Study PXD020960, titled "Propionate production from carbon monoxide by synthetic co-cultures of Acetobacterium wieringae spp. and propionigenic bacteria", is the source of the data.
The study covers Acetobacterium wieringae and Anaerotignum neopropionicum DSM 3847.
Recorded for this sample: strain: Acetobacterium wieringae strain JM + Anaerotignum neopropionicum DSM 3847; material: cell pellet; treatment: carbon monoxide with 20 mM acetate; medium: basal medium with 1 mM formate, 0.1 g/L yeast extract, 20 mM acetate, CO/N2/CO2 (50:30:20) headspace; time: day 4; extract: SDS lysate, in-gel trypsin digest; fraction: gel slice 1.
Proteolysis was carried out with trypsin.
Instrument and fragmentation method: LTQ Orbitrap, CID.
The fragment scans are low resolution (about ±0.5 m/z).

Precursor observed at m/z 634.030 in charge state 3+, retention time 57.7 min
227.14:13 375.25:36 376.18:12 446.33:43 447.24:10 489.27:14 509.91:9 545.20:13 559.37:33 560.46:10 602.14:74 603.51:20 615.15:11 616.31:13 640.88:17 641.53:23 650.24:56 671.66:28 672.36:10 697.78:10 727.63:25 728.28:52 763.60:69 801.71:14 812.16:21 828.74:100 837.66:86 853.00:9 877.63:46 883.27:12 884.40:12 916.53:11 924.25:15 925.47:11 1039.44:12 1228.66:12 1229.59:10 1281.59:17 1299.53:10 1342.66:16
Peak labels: 837.66 y15++ | 763.60 b14++ | 650.24 y12++ | 728.28 b13++ | 877.63 b16++ | 446.33 y4 | 375.25 y3 | 559.37 y5 | 671.66 b12++ | 812.16 b15-H2O++ | 640.88 y12-H2O++ | 489.27 b4 | 545.20 y10++ | 227.14 b2 | 1228.66 b11 | 376.18 y3 13C | 916.53 y8 | 615.15 b11++ | 447.24 y4 13C | 672.36 y6 | 560.46 y5 13C | 1229.59 b11 13C
Candidate: LIDFIPLATDELLADIK (confident)
Elemental formula: C89H146N18O27 | Theoretical neutral mass: 1899.0605 Da | Explained intensity: 60% | From protein: Fumarylacetoacetate hydrolase family protein (ACWI_28430, A0A1F2PF67) | Protein positions: 42-58 | Organism: Acetobacterium wieringae | Observed mass: 1899.068 Da